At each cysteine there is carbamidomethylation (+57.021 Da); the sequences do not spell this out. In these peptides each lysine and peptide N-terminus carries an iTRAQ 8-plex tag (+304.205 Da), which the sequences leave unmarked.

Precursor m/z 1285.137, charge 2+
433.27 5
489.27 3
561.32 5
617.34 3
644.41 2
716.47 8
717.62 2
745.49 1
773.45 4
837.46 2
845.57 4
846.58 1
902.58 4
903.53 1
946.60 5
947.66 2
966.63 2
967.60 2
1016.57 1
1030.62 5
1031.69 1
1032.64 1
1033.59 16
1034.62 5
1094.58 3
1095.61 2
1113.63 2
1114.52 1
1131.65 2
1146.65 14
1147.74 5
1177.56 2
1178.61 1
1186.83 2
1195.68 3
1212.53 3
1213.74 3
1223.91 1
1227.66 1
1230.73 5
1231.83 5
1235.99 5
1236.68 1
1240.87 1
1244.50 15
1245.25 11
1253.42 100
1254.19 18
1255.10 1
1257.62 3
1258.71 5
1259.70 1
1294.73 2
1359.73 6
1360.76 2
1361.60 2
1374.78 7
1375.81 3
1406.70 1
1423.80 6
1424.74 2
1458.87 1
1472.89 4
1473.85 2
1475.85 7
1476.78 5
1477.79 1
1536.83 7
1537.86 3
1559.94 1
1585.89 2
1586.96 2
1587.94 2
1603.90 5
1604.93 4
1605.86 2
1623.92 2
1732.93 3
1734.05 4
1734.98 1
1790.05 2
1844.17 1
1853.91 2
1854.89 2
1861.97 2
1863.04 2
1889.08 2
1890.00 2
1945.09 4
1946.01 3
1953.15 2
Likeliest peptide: QQM[Oxidation]EEQTVELSTEVQSLNR [99%]
PTMs: oxidation on M3; Calculated mass: 2568.2644 Da; Cleavages seen: 15 of 18; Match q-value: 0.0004; Protein match: DNA repair protein RAD50 (Rad50, Q9JIL8); Residues: 885-903; Neutral mass: 2568.259 Da; Order taken from the database: S16-R19
Fragment annotation: 489.27 y4; 617.34 y5; 716.47 y6; 845.57 y7; 946.60 y8; 1033.59 y9; 1146.65 y10; 1374.78 y12; 1475.85 y13; 1603.90 y14; 1732.93 y15; 1861.97 y16; 433.27 b1; 561.32 b2; 966.63 b5; 1094.58 b6; 1195.68 b7; 1294.73 b8; 1423.80 b9; 1536.83 b10; 1853.91 b13; 1257.62 y11-H2O; 1258.71 y11-NH3; 1586.96 y14-NH3; 717.62 y6 M+1; 846.58 y7 M+1; 947.66 y8 M+1; 967.60 b5 M+1; 1034.62 y9 M+1; 1095.61 b6 M+1; 1147.74 y10 M+1; 1259.70 y11-NH3 M+1; 1375.81 y12 M+1; 1424.74 b9 M+1; 1476.78 y13 M+1; 1537.86 b10 M+1; 1587.94 y14-NH3 M+1; 1604.93 y14 M+1; 1734.05 y15 M+1; 1854.89 b13 M+1; 1863.04 y16 M+1

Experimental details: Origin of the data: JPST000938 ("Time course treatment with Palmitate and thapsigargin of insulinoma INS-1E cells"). Derived from Rattus rattus. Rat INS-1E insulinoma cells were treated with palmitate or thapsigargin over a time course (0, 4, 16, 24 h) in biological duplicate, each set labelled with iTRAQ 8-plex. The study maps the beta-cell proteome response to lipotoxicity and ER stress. Sample conditions: material: INS-1E insulinoma cells; strain: INS-1E. The proteins were cleaved with trypsin. Fragmentation was carried out by CID, with LTQ Orbitrap Velos as the instrument. The fragment scans are low resolution (about ±0.5 m/z).